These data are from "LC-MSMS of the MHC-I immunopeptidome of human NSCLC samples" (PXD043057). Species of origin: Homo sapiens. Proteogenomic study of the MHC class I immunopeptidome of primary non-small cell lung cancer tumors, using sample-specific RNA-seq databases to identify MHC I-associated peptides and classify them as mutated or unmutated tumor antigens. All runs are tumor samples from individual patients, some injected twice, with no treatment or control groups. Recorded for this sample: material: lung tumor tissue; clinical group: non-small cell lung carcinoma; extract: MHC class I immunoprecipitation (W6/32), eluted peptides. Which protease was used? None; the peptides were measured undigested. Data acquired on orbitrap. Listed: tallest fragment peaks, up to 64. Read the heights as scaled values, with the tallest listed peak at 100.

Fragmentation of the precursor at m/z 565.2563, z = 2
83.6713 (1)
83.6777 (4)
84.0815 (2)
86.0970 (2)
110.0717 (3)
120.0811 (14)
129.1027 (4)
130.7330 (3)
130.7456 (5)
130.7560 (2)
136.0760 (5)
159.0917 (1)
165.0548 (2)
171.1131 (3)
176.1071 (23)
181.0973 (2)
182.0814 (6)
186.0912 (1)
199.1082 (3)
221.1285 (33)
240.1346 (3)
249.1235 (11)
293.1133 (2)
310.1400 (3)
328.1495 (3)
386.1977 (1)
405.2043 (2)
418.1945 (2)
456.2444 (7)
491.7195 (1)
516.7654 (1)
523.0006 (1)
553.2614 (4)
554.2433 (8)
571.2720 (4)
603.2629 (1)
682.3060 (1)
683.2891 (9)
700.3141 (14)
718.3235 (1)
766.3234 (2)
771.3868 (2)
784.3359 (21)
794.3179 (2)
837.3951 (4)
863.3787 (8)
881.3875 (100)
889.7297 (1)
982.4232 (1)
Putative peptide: FTPTEKDEY
Estimated confidence: confident, 99%
PTMs: none; Theoretical neutral mass: 1128.4975 Da; Backbone bonds with an ion: 6 of 8; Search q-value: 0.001; From protein: Beta-2-microglobulin (B2M, P61769); Location: 90-98; Order not shown by the fragments: K6-E8
Peak assignments:
immonium K-NH3: 84.0815
immonium F: 120.0811
immonium Y: 136.0760
int(TP-CO): 171.1131
int(TP-H2O): 181.0973
y1: 182.0814
int(TP): 199.1082
a2: 221.1285
b2: 249.1235
y2-H2O: 293.1133
int(PTE-H2O): 310.1400
int(PTE): 328.1495
int(PTEK): 456.2444
y8++: 491.7195
y4: 554.2433
int(PTEKD): 571.2720
y5: 683.2891
int(PTEKDE): 700.3141
y6-H2O: 766.3234
y6: 784.3359
y7-H2O: 863.3787
y7: 881.3875
y8: 982.4232